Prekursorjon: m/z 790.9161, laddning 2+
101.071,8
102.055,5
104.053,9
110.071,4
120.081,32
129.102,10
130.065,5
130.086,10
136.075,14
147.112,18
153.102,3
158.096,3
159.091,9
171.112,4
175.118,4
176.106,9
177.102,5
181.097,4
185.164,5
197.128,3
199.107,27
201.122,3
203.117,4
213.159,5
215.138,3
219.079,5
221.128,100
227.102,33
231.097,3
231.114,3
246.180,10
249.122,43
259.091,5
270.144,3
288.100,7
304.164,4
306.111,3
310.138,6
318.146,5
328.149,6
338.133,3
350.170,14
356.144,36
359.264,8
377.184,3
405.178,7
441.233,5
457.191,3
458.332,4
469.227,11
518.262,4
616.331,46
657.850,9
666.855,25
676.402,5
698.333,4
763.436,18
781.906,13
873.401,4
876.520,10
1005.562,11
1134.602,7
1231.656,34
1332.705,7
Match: TFTPEEISSMVLVK
Confidence: 99%
Elemental formula: C71H117N15O23S
Neutral mass: 1579.818 Da
Peaks accounted for: [(102.055, "E immonium"), (104.053, "M immonium"), (120.081, "F immonium"), (129.102, "y1-H2O"), (130.086, "y1-NH3"), (147.112, "y1"), (171.112, "internal TP-CO"), (181.097, "internal TP-H2O"), (185.164, "internal VL-CO"), (199.107, "internal TP"), (201.122, "internal IS"), (213.159, "internal VL"), (219.079, "internal SM"), (221.128, "a2"), (227.102, "internal PE"), (231.097, "internal EE-CO"), (231.114, "b2-H2O"), (246.180, "y2"), (249.122, "b2"), (259.091, "internal EE"), (288.100, "internal SSM-H2O"), (306.111, "internal SSM"), (310.138, "internal TPE-H2O"), (318.146, "internal SMV"), (328.149, "internal TPE"), (338.133, "internal PEE-H2O"), (350.170, "b3"), (356.144, "internal PEE"), (359.264, "y3"), (405.178, "internal SSMV"), (457.191, "internal TPEE"), (458.332, "y4"), (469.227, "internal PEEI"), (616.331, "y11^2+"), (657.850, "y12-H2O^2+"), (666.855, "y12^2+"), (676.402, "y6"), (763.436, "y7"), (781.906, "parent-H2O^2+"), (876.520, "y8"), (1005.562, "y9"), (1134.602, "y10"), (1231.656, "y11"), (1332.705, "y12")]

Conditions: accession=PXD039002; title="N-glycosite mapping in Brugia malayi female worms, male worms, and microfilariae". The sample was taken from Brugia malayi. Cleaved with trypsin. The measurements used Q Exactive as the mass spectrometer and HCD for fragmentation.